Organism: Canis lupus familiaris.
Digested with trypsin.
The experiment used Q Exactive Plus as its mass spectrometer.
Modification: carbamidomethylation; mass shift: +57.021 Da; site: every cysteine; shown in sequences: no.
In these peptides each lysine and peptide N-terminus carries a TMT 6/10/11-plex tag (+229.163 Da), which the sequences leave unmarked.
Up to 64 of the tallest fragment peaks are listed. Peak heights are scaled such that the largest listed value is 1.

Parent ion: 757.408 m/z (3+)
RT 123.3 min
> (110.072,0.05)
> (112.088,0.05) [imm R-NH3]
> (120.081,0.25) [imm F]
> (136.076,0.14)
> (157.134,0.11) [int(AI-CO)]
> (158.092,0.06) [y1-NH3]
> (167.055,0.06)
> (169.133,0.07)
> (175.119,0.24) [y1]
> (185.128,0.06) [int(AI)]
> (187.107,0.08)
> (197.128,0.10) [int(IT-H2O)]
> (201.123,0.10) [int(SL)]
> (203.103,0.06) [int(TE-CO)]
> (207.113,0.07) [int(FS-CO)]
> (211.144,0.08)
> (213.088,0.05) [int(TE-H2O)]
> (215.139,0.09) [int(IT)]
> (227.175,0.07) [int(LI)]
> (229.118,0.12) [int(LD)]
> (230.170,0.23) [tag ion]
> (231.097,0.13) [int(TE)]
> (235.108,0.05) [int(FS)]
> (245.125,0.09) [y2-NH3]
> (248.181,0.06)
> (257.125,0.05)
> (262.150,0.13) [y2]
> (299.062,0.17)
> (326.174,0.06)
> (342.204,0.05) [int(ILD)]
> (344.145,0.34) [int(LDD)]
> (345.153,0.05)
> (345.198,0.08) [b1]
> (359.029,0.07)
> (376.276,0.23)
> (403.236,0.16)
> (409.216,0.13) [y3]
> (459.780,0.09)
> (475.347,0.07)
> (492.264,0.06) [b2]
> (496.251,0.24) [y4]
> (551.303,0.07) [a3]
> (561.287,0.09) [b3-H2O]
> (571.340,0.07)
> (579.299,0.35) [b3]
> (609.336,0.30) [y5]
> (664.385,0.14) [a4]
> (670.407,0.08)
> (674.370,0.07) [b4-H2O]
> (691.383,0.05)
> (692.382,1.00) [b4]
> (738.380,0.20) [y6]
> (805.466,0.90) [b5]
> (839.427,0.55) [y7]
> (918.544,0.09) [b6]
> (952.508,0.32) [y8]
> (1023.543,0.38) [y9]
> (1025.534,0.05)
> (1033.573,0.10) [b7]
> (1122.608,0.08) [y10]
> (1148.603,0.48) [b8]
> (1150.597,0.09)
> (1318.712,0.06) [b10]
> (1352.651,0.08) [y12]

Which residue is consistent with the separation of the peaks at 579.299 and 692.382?
A gap of 113.083 fits leucine or isoleucine (L/I), residue mass 113.084.

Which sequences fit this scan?
1) DFSLILDDVAITELSFSR, 99%